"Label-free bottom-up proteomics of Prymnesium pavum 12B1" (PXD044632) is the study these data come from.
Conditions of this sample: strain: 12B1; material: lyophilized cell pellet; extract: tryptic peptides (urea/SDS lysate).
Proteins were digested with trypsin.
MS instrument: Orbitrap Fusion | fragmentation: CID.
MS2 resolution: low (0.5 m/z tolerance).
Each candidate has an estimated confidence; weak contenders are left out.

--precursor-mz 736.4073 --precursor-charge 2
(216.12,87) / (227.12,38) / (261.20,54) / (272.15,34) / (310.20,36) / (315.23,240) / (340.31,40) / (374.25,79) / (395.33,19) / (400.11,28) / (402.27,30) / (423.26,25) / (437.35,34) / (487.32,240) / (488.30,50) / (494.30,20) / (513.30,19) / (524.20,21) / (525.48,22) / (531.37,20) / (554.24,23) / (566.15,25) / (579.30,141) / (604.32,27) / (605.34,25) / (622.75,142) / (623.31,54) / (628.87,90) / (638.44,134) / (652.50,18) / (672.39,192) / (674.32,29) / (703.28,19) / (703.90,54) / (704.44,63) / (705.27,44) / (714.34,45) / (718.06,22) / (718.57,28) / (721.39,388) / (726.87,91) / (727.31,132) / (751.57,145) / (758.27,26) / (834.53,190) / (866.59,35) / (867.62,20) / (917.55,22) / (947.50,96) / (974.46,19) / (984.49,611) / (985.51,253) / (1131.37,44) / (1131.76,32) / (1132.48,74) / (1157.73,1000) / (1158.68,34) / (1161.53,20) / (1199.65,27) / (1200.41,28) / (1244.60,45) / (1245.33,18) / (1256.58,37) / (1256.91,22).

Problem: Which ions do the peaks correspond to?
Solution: 261.20 (y2 +NK); 721.39 (y6); 834.53 (y7 +I); 947.50 (y8 +I); 1157.73 (y10 +PI); 579.30 (y10^2); 1256.91 (y11 +V); 628.87 (y11^2); 216.12 (b2 +SQ); 315.23 (b3 +V); 525.48 (b5 +PI); 638.44 (b6 +I); 751.57 (b7 +I); 704.44 (y6-NH3); 395.33 (b4-NH3); 917.55 (b9-H2O); 727.31 (precursor-H2O^2); 1158.68 (y10 M+1)

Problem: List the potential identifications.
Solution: SQVPIIIPSEFNK
Confidence: near certain, 99%

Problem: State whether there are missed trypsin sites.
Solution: The peptide contains none.

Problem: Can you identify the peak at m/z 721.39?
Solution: You are looking at y6 at m/z 721.39, which corresponds to the last 6 residues (PSEFNK), charge 1+.